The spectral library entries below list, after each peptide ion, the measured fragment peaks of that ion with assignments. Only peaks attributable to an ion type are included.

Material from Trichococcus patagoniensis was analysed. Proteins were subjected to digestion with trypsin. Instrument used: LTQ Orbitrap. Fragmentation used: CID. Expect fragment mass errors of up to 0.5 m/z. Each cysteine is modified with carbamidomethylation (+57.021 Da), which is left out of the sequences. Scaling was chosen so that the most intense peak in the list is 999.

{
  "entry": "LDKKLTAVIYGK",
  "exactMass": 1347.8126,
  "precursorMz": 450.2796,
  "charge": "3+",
  "ions": [[560.93, 999, "y10++"], [618.29, 625, "y11++"], [480.08, 560, "y4"], [579.21, 537, "y5"], [435.51, 508, "b8++"], [650.30, 325, "y6"], [367.20, 320, "y3"], [228.93, 200, "b2"], [601.89, 197, "b11++"], [751.31, 130, "y7"], [580.32, 123, "y5 iso1"], [496.69, 120, "y9++"], [869.35, 109, "b8"], [491.72, 107, "b9++"], [385.64, 95, "b7++"], [200.96, 83, "a2"], [368.20, 80, "y3 iso1"], [573.38, 79, "b10++"], [752.28, 79, "y7 iso1"], [481.07, 76, "y4 iso1"], [770.36, 66, "b7"], [147.12, 60, "y1"], [651.36, 58, "y6 iso1"]]
}
Confidence in the match: high, 99%